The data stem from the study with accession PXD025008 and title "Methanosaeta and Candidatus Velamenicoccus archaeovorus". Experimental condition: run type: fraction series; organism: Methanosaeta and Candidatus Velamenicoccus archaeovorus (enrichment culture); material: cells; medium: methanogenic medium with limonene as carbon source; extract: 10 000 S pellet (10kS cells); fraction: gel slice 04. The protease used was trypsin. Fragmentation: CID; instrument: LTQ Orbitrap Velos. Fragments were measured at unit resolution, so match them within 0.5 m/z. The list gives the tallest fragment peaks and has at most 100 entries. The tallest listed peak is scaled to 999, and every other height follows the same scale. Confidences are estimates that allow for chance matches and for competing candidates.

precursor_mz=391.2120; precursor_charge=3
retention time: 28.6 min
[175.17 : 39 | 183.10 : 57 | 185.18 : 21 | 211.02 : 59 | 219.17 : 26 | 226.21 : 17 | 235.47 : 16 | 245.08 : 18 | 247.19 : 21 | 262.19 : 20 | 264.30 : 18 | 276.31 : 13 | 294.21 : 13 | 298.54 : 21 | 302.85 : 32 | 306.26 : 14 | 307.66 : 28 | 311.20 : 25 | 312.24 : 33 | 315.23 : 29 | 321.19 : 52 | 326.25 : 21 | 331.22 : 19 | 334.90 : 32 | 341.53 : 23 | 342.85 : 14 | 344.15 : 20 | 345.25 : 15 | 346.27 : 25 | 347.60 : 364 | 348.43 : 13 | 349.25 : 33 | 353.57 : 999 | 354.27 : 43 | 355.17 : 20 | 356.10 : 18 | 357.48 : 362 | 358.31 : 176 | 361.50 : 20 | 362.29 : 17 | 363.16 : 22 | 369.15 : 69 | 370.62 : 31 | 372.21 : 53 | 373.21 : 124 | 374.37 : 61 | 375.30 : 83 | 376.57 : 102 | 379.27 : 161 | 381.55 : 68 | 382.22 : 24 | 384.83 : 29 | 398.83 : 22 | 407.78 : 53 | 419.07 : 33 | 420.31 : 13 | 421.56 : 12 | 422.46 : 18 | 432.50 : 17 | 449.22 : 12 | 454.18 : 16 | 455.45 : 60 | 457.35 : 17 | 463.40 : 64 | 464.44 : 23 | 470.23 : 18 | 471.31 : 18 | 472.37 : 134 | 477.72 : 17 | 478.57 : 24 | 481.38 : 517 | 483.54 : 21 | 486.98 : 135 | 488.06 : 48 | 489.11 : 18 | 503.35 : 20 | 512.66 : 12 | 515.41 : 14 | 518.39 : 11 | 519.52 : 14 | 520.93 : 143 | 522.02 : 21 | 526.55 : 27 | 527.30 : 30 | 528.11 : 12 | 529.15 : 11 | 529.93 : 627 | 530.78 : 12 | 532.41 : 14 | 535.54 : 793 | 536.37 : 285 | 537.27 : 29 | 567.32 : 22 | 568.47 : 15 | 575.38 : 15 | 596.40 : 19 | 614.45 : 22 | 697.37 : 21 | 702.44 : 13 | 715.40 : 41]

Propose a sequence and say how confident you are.
- LPFVTSGTGHR (prob. 99%)

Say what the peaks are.
y1 = 175.17, b2 = 211.02, y2 = 312.24, y10^3+ = 353.57, y3 = 369.15, y9-H2O^2+ = 472.37, y9^2+ = 481.38, y10-H2O^2+ = 520.93, y5 = 527.30, y5 M+1 = 528.11, y10^2+ = 529.93, y7 = 715.40

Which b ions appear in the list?
b2.